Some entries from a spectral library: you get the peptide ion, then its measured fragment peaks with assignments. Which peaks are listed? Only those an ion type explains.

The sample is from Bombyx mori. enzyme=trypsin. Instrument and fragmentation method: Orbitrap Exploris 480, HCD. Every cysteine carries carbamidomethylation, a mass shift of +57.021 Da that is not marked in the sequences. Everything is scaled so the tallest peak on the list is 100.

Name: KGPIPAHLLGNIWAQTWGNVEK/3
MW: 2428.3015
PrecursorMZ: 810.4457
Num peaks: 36
186.125 13 b2
258.150 16 y2-H2O
276.158 16 y2
285.158 15 internal LGN
306.158 13 internal PAH
351.207 59 b7²⁺
368.267 14 a4
396.264 26 b4
407.753 35 b8²⁺
419.242 11 internal IPAH
464.292 12 b9²⁺
464.796 14 b9²⁺ M+1
489.269 16 y4
492.806 19 b10²⁺
493.309 21 b10²⁺ M+1
546.290 50 y5
549.828 80 b11²⁺
550.330 100 b11²⁺ M+1
564.357 24 b6
606.372 29 b12²⁺
606.873 37 b12²⁺ M+1
701.414 46 b7
732.372 45 y6
814.504 17 b8
833.423 48 y7
943.466 13 y8-H2O
944.461 33 y8-NH3
961.485 34 y8
1015.502 11 y9-NH3
1032.518 68 y9
1033.520 73 y9 M+1
1098.648 26 b11
1099.658 34 b11 M+1
1211.741 21 b12
1218.599 48 y10
1219.603 66 y10 M+1
Conf.: near certain, 99%

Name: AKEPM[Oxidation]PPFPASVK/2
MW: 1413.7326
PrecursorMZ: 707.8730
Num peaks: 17
147.114 34 y1
200.141 27 b2
246.183 5 y2
311.174 10 b3-H2O
329.184 26 b3
333.216 5 y3
342.186 6 internal PPF
421.745 12 y8²⁺
501.306 18 y5
509.275 4 b5-CH4SO
543.790 15 y10²⁺
573.274 4 b5
745.430 12 y7
842.483 100 y8
914.451 5 b8
1022.575 16 y10-CH4SO
1086.573 22 y10
Conf.: very likely, 90%

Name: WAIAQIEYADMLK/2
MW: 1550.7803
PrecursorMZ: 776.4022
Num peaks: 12
159.093 100 imm W
230.132 28 a2
258.125 66 b2
260.199 25 y2
371.209 16 b3
577.301 14 y5
740.371 17 y6
869.414 22 y7
982.490 28 y8
1110.557 16 y9
1181.598 28 y10
1294.683 13 y11
Conf.: near certain, 99%

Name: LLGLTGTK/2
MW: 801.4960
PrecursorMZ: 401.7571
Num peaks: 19
86.097 100 imm L/I
129.103 13 y1-H2O
130.087 8 y1-NH3
143.119 2 internal LG-CO
147.114 13 y1
159.077 1 internal TG
171.114 3 internal LG
199.182 28 a2
227.177 5 b2
230.152 1 y2-H2O
248.162 3 y2
284.200 2 b3
305.184 7 y3
388.224 2 y4-H2O
406.234 9 y4
519.321 2 y5
558.329 4 y6-H2O
576.339 33 y6
689.424 12 y7
Conf.: near certain, 99%

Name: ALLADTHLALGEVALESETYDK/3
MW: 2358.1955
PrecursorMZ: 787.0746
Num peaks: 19
185.130 78 b2
262.141 28 y2
298.215 20 b3
425.206 31 y3
526.253 41 y4
655.296 17 y5
722.391 47 b7
742.329 71 y6
835.479 45 b8
853.359 20 y7-H2O
871.373 82 y7
906.512 51 b9
984.460 76 y8
1019.599 30 b10
1055.497 80 y9
1076.613 25 b11
1205.660 100 b12
1340.627 21 y12
1375.774 19 b14
Conf.: near certain, 99%

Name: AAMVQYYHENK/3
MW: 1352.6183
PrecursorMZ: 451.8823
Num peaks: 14
143.083 34 b2
147.114 100 y1
261.158 22 y2
372.191 15 y3-H2O
390.203 16 y3
482.226 15 y7-H2O²⁺
482.720 19 b8²⁺
510.240 13 y4-NH3
527.261 36 y4
554.269 29 internal VQYY
690.321 29 y5
853.392 44 y6
964.428 24 b8
981.444 18 y7
Conf.: near certain, 99%